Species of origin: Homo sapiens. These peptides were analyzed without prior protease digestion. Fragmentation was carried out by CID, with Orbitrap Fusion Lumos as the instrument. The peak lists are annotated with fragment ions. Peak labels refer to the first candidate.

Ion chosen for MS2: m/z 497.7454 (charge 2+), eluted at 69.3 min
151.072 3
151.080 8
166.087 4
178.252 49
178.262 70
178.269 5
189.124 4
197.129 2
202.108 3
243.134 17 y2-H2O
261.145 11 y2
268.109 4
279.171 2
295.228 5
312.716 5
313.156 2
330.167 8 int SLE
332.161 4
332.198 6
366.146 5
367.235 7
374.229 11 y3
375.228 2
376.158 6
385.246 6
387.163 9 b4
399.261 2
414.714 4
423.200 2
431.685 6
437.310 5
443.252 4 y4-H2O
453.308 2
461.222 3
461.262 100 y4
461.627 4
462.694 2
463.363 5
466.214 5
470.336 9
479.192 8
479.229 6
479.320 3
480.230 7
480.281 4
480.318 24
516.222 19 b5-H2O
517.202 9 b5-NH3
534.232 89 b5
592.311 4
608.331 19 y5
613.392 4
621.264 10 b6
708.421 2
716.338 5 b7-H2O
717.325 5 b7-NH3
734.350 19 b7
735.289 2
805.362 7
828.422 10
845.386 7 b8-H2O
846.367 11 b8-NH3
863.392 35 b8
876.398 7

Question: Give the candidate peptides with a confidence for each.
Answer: GQNSFSLEL 0.98